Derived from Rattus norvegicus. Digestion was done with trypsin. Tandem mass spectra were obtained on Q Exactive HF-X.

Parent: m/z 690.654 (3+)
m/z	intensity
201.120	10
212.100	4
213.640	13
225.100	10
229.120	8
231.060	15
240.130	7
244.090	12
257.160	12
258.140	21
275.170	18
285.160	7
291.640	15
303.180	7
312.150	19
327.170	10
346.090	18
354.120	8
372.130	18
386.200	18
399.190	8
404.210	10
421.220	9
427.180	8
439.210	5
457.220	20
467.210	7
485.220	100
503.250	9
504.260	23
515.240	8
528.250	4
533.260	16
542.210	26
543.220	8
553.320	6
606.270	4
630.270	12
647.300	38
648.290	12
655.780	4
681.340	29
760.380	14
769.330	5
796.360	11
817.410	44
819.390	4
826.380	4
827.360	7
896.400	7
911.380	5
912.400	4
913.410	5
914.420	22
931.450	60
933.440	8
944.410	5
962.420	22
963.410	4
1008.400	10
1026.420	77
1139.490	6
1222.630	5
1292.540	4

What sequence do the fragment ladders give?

Precursor neutral mass is 2068.940 Da (m/z 690.654, charge state 3+).

The y-ion series, read from the C-terminus, with a start of 19.018 (water plus a proton):
y2 275.170: +256.152 = tentatively K + Q, order unknown
y3 404.210: +129.040 = E
y4 533.260: +129.050 = E
y5 647.300: +114.040 = N
y6 760.380: +113.080 = L/I
y7 817.410: +57.030 = G
y8 931.450: +114.040 = N
From the final y ion to the full peptide (MH+): 1138.50 = a gap, not read here

b series, N-terminal residue first, counted from a proton (1.007):
b2 225.100: +224.093 = tentatively H + S, order unknown
b3 372.130: +147.030 = M(+15.99)
b4 485.220: +113.090 = L/I
b6 681.340: +196.120 = tentatively P + V, order unknown
b7 796.360: +115.020 = D
b8 911.380: +115.020 = D
b9 1026.420: +115.040 = D
b10 1139.490: +113.070 = L/I

Together the steps give <224.093>M[Oxidation]L<196.120>DDDLNGLNEE<256.152>, with each open stretch written as its mass. Mass does not tell L from I, so L stands for either.

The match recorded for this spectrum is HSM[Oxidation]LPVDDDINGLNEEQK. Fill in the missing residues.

Gap 224.093 -> HS (224.091)
Gap 196.120 -> PV (196.121)
Gap 256.152 -> QK (256.154)
Whole peptide: calculated 2068.937 Da, measured 2068.940.

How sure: 0.99
Ion assignments: 485.220 b4, 1026.420 b9, 931.450 y8, 817.410 y7, 647.300 y5, 681.340 b6, 542.210 int PVDDD, 962.420 b17 2+, 914.420 y8-NH3, 258.140 y2-NH3, 457.220 y8-H2O 2+, 386.200 y3-H2O, 275.170 y2, 346.090 int DDD, 372.130 b3, 533.260 y4, 231.060 int DD, 291.640 b5 2+, 760.380 y6, 630.270 y5-NH3, 257.160 y2-H2O, 244.090 int NE, 796.360 b7, 404.210 y3, 225.100 b2, 1008.400 b9-H2O, 421.220 b4-CH4SO, 229.120 int DI, 354.120 b3-H2O, 515.240 y4-H2O, 427.180 int PVDD, 467.210 b4-H2O, 1139.490 b10, 911.380 b8, 655.780 b12 2+, 1292.540 b12-H2O